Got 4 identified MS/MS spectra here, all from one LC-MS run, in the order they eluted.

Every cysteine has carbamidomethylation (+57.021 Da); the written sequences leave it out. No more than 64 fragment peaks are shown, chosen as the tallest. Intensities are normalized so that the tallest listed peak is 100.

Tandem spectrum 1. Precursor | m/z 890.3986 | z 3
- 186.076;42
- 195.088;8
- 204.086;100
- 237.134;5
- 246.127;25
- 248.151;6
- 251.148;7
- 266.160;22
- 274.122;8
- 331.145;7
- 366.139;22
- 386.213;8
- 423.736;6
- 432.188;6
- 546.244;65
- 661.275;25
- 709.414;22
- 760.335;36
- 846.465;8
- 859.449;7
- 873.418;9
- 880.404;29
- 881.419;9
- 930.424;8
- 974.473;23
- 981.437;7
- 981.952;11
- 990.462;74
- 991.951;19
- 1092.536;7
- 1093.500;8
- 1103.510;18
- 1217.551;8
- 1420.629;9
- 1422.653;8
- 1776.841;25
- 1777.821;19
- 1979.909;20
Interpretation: CLGTKNETIVDCGPGR carrying about 892 Da of N-glycan of unsettled composition
Probability: 90%
Labelled peaks: HexNAc-H2O (186.076) | HexNAc (204.086) | a2 (246.127) | b2 (274.122) | b3 (331.145) | HexHexNAc (366.139) | y4 (386.213) | b4 (432.188) | y5 (546.244) | y6 (661.275) | y7 (760.335) | y8 (873.418) | y9 (974.473) | Y1²⁺ (990.462) | y10 (1103.510) | y11 (1217.551) | Y0 (1776.841) | Y1 (1979.909)

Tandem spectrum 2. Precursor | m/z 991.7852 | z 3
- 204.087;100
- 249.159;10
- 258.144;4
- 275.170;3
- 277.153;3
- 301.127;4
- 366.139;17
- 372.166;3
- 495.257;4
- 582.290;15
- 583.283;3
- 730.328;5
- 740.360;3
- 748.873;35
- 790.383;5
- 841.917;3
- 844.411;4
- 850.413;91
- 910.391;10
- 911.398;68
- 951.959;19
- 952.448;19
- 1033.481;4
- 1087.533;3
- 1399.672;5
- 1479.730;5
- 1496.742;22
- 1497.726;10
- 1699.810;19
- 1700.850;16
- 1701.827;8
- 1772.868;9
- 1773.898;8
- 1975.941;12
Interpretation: LYPPTNGSVYVSGYQK plus an N-glycan near 1200 Da; its composition is open
Probability: 90%
Labelled peaks: HexNAc (204.087) | a2 (249.159) | y2-NH3 (258.144) | y2 (275.170) | b2 (277.153) | HexHexNAc (366.139) | y4 (495.257) | y5 (582.290) | y14-NH3²⁺ (740.360) | y14²⁺ (748.873) | y7 (844.411) | y10 (1087.533) | y13 (1399.672) | y14-NH3 (1479.730) | y14 (1496.742) | Y0 (1772.868) | Y1 (1975.941)

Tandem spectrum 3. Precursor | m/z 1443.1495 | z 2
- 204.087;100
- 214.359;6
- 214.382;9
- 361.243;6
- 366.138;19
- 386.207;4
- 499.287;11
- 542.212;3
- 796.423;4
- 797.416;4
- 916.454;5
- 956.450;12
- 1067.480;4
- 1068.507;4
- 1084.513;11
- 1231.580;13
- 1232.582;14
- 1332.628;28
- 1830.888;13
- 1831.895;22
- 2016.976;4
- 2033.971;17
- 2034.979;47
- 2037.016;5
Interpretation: IGTN[Glycan:HexNAc2Hex4]ITFQCNTGYTLK
Probability: 90%
Precursor mass error: +5.6 ppm
Organism: Dreissena polymorpha
Labelled peaks: HexNAc (204.087) | y3 (361.243) | HexHexNAc (366.138) | b4 (386.207) | b5 (499.287) | y7 (796.423) | y8 (956.450) | y9-NH3 (1067.480) | y9 (1084.513) | y10 (1231.580) | b11-H2O (1232.582) | y11 (1332.628) | Y0 (1830.888) | Y0 iso1 (1831.895) | Y1 (2033.971)

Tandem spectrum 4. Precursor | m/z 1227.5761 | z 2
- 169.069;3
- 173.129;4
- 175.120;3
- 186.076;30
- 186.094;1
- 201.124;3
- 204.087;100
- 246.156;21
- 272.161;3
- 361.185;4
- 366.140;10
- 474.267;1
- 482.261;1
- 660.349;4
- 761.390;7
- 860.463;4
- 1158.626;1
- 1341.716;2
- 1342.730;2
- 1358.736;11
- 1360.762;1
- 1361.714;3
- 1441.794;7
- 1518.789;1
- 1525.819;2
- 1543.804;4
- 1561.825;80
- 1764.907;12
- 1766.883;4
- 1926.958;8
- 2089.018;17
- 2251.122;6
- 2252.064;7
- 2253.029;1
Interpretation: TVALN[Glycan:HexNAc3Hex3]VTWIDAR
Probability: 90%
Precursor mass error: +2.3 ppm
Labelled peaks: a2 (173.129) | y1 (175.120) | HexNAc-H2O (186.076) | b2 (201.124) | HexNAc (204.087) | y2 (246.156) | b3 (272.161) | y3 (361.185) | HexHexNAc (366.140) | y4 (474.267) | b5-NH3 (482.261) | y5 (660.349) | y6 (761.390) | y7 (860.463) | y10 (1158.626) | Y0 (1358.736) | Y1 (1561.825) | Y2 (1764.907) | Y3 (1926.958) | Y4 (2089.018)

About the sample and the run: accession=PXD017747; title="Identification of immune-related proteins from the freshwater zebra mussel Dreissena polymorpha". The biological source of the sample is Dreissena polymorpha. The peptides result from digestion with trypsin. MS used: Q Exactive HF.